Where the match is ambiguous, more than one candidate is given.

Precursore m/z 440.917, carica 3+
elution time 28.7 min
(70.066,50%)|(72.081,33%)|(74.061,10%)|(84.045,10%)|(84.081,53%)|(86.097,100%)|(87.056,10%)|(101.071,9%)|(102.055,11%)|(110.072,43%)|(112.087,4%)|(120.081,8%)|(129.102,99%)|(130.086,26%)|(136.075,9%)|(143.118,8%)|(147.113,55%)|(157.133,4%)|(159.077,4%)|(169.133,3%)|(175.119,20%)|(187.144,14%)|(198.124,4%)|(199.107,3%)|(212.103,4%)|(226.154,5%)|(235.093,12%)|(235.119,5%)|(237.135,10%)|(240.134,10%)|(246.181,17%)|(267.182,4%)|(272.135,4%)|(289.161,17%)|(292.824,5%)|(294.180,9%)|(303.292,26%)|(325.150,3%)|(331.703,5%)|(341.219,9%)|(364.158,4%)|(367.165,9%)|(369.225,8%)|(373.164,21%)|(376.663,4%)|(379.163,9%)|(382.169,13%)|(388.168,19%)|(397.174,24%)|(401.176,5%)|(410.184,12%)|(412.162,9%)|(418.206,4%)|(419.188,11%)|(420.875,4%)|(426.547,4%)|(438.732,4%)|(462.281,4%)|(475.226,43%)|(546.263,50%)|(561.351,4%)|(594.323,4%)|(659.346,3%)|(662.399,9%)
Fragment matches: 175.119: y1 +R, 289.161: y2 +N, 418.206: y3 +E, 475.226: y4 +G, 546.263: y5 +A, 659.346: y6 +I, 226.154: b2 +KP, 462.281: b4 +HV, 561.351: b5 +V, 662.399: b6 +T, 331.703: b6^2, 272.135: y2-17, 401.176: y3-17, 70.066: immonium P, 72.081: immonium V, 74.061: immonium T, 84.045: immonium E-18, 84.081: immonium K-17, 86.097: immonium L/I, 87.056: immonium N, 102.055: immonium E, 110.072: immonium H, 112.087: immonium R-17
Candidate: KPHVVTIAGENR, 99%
Modified residues: none
Formula: C57H97N19O17
Calculated monoisotopic mass: 1319.7310 Da
Explained intensity: 49%
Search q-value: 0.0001
Taxon: Mus musculus
Observed mass: 1319.729 Da

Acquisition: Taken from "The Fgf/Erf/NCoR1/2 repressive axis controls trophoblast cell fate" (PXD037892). The analysed material came from Mus musculus. Conditions of this sample: strain: TSGFP trophoblast stem cell line; material: trophoblast stem cells; genotype: Tbl1x-3xFlag overexpression; treatment: PD0325901; dose: 3 µM; extract: anti-FLAG co-immunoprecipitation of nuclear extract, on-bead digest; method: Q Exactive HF. The sample was digested using trypsin. Method used for fragmentation: HCD.